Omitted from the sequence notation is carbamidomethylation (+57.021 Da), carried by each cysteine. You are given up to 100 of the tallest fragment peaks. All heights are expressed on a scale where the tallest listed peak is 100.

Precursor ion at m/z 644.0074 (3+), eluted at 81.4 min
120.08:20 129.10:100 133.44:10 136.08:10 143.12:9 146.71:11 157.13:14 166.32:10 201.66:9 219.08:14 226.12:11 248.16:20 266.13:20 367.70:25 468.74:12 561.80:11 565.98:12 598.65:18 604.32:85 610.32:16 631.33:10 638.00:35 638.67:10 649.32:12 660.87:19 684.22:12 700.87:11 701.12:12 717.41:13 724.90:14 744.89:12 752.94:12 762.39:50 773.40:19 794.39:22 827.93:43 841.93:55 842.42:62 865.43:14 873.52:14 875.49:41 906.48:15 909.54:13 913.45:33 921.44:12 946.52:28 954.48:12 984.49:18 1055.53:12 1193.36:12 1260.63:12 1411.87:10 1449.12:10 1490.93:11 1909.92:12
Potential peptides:
1. DMVRFLLAAGADREHKT: high
Modifications: none
Elemental formula: C83H136N26O25S
Calculated monoisotopic mass: 1928.9891 Da
Precursor mass error: +5.9 ppm
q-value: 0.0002
Protein match: Ankyrin repeat domain-containing protein 17 isoform X1 (LOC113496677, A0A7E5VUF2)
Position in protein: 377-393
Taxon: Trichoplusia ni
Measured neutral mass: 1929.000 Da
Stretches of unproven order: D1-F5, G10-D12, R13-E14, K16-T17
Fragment ions: 842.42: b_15++ M+1 | 841.93: b_15++ | 762.39: b_6+ | 875.49: b_7+ | 638.00: p-H2O+++ | 913.45: y_8+ | 946.52: b_8+ | 248.16: y_2+ | 120.08: imm(F) | 773.40: b_14++ | 984.49: y_9+ | 219.08: a_2+ | 1055.53: y_10+ | 1260.63: b_12+ | 649.32: b_5+

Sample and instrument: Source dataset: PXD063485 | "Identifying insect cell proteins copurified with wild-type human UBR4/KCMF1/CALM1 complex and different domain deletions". The origin of the sample is Trichoplusia ni. Sample conditions: strain: High Five cells; material: purified recombinant human UBR4/KCMF1/CALM1 complex with copurified insect proteins; extract: HisTrap affinity and size-exclusion purification. Enzyme: Asp-N. Acquired on Orbitrap Exploris 480 with HCD.